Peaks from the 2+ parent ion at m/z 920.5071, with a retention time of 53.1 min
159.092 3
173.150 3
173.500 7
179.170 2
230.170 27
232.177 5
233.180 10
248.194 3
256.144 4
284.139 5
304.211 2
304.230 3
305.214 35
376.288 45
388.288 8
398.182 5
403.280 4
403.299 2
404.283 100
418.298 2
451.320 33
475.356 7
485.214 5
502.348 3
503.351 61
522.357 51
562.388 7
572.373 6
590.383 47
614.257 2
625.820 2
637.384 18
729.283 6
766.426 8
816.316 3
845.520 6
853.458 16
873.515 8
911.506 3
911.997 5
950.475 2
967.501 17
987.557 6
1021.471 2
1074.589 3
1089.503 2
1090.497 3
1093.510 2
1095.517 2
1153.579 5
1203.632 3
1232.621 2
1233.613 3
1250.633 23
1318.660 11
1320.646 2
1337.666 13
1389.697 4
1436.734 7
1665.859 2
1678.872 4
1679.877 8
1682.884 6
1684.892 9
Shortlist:
  (+304.21)-VVSPWNSEDAK(+304.21) | near certain
Modified residues: a TMTpro tag on the N-terminus and a TMTpro tag on K11; Calculated monoisotopic mass: 1839.0024 Da; Explained intensity: 83%; Protein match: Pyruvate dehydrogenase E1 component subunit beta, mitochondrial (Pdhb, P49432); Location: 174-184; Residues the ladder does not order: none
Marked peaks:
imm(W): 159.092
PW-CO internal: 256.144
PW internal: 284.139
whole tag: 305.214
a_1: 376.288
PWN internal: 398.182
b_1: 404.283
y_1: 451.320
a_2: 475.356
SPWN internal: 485.214
b_2: 503.351
y_2: 522.357
a_3: 562.388
b_3-H2O: 572.373
b_3: 590.383
PWNSE internal: 614.257
y_8²⁺: 625.820
y_3: 637.384
PWNSED internal: 729.283
y_4: 766.426
a_5: 845.520
y_5: 853.458
b_5: 873.515
p-H2O²⁺: 911.506
p-NH3²⁺: 911.997
y_6-NH3: 950.475
y_6: 967.501
b_6: 987.557
b_7: 1074.589
y_7: 1153.579
b_8: 1203.632
y_8-H2O: 1232.621
y_8-NH3: 1233.613
y_8: 1250.633
b_9: 1318.660
y_9-NH3: 1320.646
y_9: 1337.666
b_10: 1389.697
y_10: 1436.734

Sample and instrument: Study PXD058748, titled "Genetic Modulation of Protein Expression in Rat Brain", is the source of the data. This sample is of Rattus norvegicus origin. The sample: material: whole brain. The sample was digested using trypsin. Fragment spectra were generated by HCD and measured on Orbitrap Fusion.